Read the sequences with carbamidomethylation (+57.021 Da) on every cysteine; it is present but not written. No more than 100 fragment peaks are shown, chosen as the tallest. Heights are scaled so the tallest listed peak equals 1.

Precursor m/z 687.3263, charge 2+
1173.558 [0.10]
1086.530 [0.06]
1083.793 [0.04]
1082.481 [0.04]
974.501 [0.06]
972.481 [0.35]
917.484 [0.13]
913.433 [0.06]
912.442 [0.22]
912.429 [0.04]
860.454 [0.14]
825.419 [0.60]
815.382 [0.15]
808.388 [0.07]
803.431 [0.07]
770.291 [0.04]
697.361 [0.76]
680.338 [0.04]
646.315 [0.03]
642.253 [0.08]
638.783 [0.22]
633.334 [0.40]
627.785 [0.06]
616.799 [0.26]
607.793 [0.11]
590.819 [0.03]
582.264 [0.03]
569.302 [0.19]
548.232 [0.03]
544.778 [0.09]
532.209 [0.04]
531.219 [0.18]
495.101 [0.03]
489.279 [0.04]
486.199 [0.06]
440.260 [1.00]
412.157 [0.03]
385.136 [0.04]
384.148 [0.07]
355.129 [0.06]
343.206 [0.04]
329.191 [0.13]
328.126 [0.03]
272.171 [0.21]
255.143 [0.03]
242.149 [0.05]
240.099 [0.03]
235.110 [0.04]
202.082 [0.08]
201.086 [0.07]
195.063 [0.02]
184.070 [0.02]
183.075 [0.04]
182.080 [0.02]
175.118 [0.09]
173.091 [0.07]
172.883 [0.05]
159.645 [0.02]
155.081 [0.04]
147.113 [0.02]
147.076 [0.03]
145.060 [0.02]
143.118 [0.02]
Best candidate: EASNFQQEPAPR (high)
Modifications: none
Formula: C58H88N18O21
Calculated monoisotopic mass: 1372.6371 Da
Matched intensity: 57%
Source protein: Synaptopodin (SYNPO, Q8N3V7)
Protein positions: 670-681
Species: Homo sapiens
Observed mass: 1372.638 Da
Termini: one end was not made by the enzyme
Assigned peaks:
175.12	y1+
272.17	y2+
343.21	y3+
440.26	y4+
569.30	y5+
697.36	y6+
825.42	y7+
972.48	y8+
1086.53	y9+
1173.56	y10+
201.09	b2+
255.14	y2-NH3+
680.34	y6-NH3+
808.39	y7-NH3+
183.08	b2-H2O+
384.15	b4-H2O+
385.14	b4-NH3+
531.22	b5-H2O+
173.09	a2+
184.07	internal-SN-H2O
202.08	internal-SN

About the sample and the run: Sample species: Homo sapiens. Sample details: material: kidney glomeruli (laser-microdissected, FFPE biopsy); clinical group: control (time zero kidney transplant). The peptides come from proteins digested with trypsin. Spectra from Q Exactive.